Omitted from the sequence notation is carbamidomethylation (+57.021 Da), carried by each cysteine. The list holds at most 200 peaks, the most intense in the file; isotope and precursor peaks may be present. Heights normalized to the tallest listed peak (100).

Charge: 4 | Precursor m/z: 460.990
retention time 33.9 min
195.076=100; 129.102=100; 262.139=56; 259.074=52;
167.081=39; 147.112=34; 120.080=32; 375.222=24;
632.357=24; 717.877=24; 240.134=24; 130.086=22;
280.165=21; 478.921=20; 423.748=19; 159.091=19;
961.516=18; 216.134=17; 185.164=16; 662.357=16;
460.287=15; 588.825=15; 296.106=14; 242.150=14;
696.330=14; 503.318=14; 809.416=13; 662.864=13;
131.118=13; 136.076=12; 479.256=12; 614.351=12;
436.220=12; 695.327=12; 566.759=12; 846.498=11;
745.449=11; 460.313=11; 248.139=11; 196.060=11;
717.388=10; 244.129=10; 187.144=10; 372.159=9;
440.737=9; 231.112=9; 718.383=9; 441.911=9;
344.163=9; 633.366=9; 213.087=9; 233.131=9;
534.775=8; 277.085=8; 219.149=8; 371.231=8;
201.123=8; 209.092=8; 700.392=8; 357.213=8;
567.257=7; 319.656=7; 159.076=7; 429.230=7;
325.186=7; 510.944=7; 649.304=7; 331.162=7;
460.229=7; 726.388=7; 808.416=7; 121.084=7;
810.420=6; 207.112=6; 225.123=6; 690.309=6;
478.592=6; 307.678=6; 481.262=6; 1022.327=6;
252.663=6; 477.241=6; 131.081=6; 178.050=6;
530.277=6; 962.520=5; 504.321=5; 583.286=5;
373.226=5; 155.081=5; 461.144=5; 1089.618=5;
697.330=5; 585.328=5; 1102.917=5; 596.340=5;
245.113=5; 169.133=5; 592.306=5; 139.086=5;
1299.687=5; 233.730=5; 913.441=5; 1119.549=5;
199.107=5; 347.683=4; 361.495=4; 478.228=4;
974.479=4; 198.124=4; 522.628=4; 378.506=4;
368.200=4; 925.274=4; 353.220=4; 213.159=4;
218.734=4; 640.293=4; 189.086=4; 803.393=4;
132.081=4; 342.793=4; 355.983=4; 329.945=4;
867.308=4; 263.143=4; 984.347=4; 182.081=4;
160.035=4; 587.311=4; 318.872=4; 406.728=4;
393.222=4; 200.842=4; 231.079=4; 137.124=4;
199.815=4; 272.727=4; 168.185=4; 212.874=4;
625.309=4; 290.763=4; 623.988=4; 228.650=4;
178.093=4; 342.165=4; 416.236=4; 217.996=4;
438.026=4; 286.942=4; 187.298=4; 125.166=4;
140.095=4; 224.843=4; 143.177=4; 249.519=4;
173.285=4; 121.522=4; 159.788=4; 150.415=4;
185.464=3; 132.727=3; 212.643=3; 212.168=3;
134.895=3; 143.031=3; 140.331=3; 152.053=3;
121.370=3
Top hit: EM(+15.99)IQFSKDTLEKIDK, 0.99
Calculated monoisotopic mass: 1839.9288 Da
Protein: Histone-lysine N-methyltransferase SMYD1 (SMYD1, Q8NB12)
Taxon: Homo sapiens
Neutral mass: 1839.931 Da
Ions assigned:
- y1-18, 129.10
- y2, 262.14
- b2-18, 259.07
- y1, 147.11
- F immonium, 120.08
- y3, 375.22
- y5, 632.36
- y12-17^2, 717.88
- y1-17, 130.09
- y7^2, 423.75
- y8, 961.52
- y11^2, 662.36
- y10^2, 588.83
- y4, 503.32
- y11^2 13C, 662.86
- y5-18, 614.35
- y7, 846.50
- y6, 745.45
- y12-18^2, 717.39
- y2-18, 244.13
- b3-18, 372.16
- y12-17^2 13C, 718.38
- y11^3, 441.91
- y5 13C, 633.37
- b2-64, 213.09
- b2, 277.09
- int LEK, 371.23
- y3-18, 357.21
- int SKD, 331.16
- y12^2, 726.39
- F immonium 13C, 121.08
- y5-18^2, 307.68
- y8^2, 481.26
- y8 13C, 962.52
- y4 13C, 504.32
- y6^2, 373.23
- y9, 1089.62
- y2-17, 245.11
- int FSKD, 478.23
- int LEK-18, 353.22
- y2 13C, 263.14

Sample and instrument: This sample is of Homo sapiens origin. Sample conditions: clinical group: histologically normal; time: fetal; material: heart; extract: basic reversed-phase peptide fractionation; method: basic reversed-phase fractionation, LTQ Orbitrap Elite; fraction: 15. Proteins were proteolysed with trypsin. Spectra were acquired by HCD fragmentation.